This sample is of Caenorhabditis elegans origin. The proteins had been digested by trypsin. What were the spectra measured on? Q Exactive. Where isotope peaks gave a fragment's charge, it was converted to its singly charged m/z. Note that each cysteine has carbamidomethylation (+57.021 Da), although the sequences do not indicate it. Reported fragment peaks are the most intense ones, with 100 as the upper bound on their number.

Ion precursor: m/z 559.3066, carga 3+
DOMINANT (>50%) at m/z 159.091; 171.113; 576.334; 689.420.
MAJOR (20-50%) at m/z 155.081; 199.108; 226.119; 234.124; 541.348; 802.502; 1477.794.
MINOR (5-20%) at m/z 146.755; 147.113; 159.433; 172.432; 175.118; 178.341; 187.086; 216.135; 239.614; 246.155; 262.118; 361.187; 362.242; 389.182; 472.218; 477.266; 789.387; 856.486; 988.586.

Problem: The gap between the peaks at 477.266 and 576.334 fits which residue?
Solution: The spacing of 99.068 matches valine (V), whose residue mass is 99.068.

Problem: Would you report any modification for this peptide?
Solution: The answer is no.

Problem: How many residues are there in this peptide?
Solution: Residue count: 15.

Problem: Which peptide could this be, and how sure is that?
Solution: PTPGAYTWILVDSKK
ID confidence: confident

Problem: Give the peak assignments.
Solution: 147.113 is y1+ | 362.242 is y3+ | 477.266 is y4+ | 576.334 is y5+ | 689.420 is y6+ | 802.502 is y7+ | 988.586 is y8+ | 1477.794 is y13+ | 199.108 is b2+ | 171.113 is a2+ | 155.081 is internal PG | 216.135 is internal SK | 226.119 is internal PGA | 389.182 is internal PGAY | 159.091 is immonium W